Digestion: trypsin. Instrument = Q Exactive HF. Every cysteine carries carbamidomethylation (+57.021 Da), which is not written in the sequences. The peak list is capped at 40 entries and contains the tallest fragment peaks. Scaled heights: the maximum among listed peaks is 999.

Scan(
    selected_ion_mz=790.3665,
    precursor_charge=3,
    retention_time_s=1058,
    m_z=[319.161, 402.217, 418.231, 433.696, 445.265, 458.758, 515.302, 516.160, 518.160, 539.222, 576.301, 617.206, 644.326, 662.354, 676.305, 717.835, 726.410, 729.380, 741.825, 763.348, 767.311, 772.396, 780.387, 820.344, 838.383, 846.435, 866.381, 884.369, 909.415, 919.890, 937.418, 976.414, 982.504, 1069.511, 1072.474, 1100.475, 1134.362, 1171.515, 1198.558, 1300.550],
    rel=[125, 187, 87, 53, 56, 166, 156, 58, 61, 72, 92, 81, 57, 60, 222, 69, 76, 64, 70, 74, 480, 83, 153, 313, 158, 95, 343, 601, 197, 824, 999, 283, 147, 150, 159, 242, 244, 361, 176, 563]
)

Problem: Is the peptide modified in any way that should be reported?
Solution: None.

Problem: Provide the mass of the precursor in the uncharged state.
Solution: 2368.078 Da, which is the difference m/z − 1.00728 multiplied by 3.

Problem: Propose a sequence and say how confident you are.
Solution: RYAESCVAYAESHDQALVGDK
ID confidence: 99%

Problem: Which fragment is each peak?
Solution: y3 = 319.16, y4 = 418.23, y9 = 982.50, y10 = 1069.51, y11 = 1198.56, b6 = 767.31, b7 = 866.38, b7^2 = 433.70, b8 = 937.42, b9 = 1100.48, b10 = 1171.52, b11 = 1300.55, b14^2 = 820.34, b15^2 = 884.37, b16^2 = 919.89, a7 = 838.38

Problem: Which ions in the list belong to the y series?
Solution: y3, y4, y9, y10 and y11.

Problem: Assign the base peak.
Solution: m/z 937.418 is labelled b8, which refers to the first 8 residues (RYAESCVA), charge 1+.